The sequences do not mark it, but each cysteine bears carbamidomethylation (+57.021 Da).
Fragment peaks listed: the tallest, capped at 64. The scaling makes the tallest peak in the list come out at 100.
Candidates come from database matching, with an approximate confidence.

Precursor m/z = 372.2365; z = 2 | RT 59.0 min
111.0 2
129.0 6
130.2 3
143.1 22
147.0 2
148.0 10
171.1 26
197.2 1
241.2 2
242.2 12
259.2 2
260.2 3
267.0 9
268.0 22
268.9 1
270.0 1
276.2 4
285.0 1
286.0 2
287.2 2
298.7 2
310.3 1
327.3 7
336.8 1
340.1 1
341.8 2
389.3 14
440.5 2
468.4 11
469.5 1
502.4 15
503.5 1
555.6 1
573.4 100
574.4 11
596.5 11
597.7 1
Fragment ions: y1 at 148.0, y2 at 276.2, y3 at 389.3, y4 at 502.4, y5 at 573.4, y5++ at 287.2, b2 at 171.1, b3 at 242.2, b5 at 468.4, b6 at 596.5, y2-NH3 at 259.2, a2 at 143.1, a4 at 327.3, b5 isotope at 469.5, y4 isotope at 503.5, y5 isotope at 574.4, b6 isotope at 597.7
Interpretation: AVALLKE
Reliability: 99%
Formula: C34H62N8O10
Mass error: -0.6 ppm
Intensity explained: 79%
Bonds covered: 5 of 6
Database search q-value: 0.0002
Residues the ladder does not order: A1-V2

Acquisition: In terms of species, the sample is from Schizosaccharomyces pombe OY26. Sample conditions: strain: oy26; material: whole cell lysate; extract: in-gel digest with GluC. The peptides result from digestion with Glu-C. The peptide ions were fragmented by CID; the mass spectrometer was LTQ Orbitrap Elite. Fragment masses are of low resolution, good to about 0.5 m/z.